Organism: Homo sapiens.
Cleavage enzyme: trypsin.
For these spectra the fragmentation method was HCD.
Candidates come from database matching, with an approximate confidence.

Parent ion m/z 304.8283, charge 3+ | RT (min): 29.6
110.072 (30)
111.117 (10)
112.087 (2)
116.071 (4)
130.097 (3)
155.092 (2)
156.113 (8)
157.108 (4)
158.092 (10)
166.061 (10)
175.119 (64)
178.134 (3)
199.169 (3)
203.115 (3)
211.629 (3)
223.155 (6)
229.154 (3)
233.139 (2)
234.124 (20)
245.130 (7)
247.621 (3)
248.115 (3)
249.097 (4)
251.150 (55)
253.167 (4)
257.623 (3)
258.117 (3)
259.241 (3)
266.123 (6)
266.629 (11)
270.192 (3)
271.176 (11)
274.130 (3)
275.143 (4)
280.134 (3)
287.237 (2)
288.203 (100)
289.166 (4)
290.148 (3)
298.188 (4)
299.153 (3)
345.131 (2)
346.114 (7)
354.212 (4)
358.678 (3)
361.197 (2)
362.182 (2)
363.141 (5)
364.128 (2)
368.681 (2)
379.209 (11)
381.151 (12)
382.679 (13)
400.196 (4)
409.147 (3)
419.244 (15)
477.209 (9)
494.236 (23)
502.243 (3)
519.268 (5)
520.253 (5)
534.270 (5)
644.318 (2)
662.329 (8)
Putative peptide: IHQDMIR [0.98]
Modified residues: none; Explained intensity: 69%; Measured neutral mass: 911.463 Da
Annotation:
175.119: y1
288.203: y2
419.244: y3
534.270: y4
662.329: y5
400.196: y6++
251.150: b2
379.209: b3
494.236: b4
247.621: b4++
157.108: y1-H2O
158.092: y1-NH3
270.192: y2-H2O
271.176: y2-NH3
644.318: y5-H2O
233.139: b2-H2O
361.197: b3-H2O
362.182: b3-NH3
477.209: b4-NH3
223.155: a2
299.153: p-NH3+++
245.130: int. MI
266.123: int. HQ
381.151: int. HQD
110.072: imm. H
112.087: imm. R-NH3